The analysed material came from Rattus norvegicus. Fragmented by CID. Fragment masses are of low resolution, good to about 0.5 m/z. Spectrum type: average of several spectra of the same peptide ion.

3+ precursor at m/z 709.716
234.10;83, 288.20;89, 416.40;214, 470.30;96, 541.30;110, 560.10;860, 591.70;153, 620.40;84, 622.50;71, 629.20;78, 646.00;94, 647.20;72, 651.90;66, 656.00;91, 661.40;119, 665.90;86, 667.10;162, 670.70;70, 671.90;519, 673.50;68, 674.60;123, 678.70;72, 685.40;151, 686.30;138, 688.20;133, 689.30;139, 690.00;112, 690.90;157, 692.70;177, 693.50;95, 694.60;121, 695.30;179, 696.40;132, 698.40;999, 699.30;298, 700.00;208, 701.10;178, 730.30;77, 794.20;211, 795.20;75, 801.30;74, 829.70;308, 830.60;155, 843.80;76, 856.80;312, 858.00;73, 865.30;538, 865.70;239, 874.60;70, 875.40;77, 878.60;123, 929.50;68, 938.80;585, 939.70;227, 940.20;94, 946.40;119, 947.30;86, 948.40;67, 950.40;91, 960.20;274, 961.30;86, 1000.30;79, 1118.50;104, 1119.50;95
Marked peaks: 234.10 b3-H2O; 416.40 y3; 470.30 b5; 541.30 b6; 591.70 y10²⁺; 656.00 y11²⁺; 671.90 y17³⁺; 688.20 b7; 730.30 y6; 794.20 y13²⁺; 829.70 y14²⁺; 856.80 b16²⁺; 865.30 y15²⁺; 929.50 y16-H2O²⁺; 938.80 y16²⁺; 946.40 b9; 947.30 b9 13C
Call: GGHFAAFEEPKLLAQDIRK
Conf.: 99%
Modifications: none
Molecular formula: C97H151N27O27
Calculated monoisotopic mass: 2126.1273 Da
Bonds covered: 10 of 18
Protein: Epoxide hydrolase 1 (Ephx1, P07687)
Species: Rattus norvegicus
Stretches of unproven order: P10-L13, A14-D16, I17-K19